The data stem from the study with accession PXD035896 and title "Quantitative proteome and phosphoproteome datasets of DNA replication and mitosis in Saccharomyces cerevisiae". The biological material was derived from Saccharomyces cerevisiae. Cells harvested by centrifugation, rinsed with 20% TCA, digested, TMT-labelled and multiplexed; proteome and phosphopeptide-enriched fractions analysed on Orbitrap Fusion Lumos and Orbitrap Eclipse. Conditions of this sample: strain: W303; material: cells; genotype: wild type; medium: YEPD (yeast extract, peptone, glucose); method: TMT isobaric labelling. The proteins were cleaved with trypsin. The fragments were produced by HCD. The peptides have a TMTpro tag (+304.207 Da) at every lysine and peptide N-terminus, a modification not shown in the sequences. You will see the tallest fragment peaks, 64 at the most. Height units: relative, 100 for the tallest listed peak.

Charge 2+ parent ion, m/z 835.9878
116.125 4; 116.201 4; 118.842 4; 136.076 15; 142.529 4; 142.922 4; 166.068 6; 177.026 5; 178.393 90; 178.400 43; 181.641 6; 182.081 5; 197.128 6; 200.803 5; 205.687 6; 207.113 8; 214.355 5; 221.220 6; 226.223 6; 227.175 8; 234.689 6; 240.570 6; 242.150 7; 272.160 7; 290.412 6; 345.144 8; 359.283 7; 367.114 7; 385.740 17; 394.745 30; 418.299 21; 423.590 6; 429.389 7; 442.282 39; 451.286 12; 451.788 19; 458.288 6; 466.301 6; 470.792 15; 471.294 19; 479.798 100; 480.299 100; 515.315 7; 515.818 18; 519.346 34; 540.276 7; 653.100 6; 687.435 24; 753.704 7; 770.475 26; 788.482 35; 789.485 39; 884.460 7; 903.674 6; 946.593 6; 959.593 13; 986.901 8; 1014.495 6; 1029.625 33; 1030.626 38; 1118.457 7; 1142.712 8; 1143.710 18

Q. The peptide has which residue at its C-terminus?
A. Tyrosine, symbol Y.

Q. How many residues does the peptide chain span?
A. Its length is 13 residues.

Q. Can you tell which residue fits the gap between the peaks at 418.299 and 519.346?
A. The gap is 101.047, which matches threonine (T), residue mass 101.048.

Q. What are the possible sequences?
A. {"ITPATLGALIAYY": 0.99}

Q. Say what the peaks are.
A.
| m/z | ion |
|---|---|
| 136.076 | Imm-Y |
| 182.081 | y1 |
| 345.144 | y2 |
| 418.299 | b1 |
| 519.346 | b2 |
| 687.435 | b4 |
| 770.475 | b5-H2O |
| 788.482 | b5 |
| 1029.625 | b8 |
| 1030.626 | b8 M+1 |
| 1142.712 | b9 |

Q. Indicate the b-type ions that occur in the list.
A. b1, b2, b4, b5, b8 and b9.

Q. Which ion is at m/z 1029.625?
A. m/z 1029.625 corresponds to b8, i.e. the first 8 residues (ITPATLGA), charge 1+.

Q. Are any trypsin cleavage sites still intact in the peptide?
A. Zero missed sites.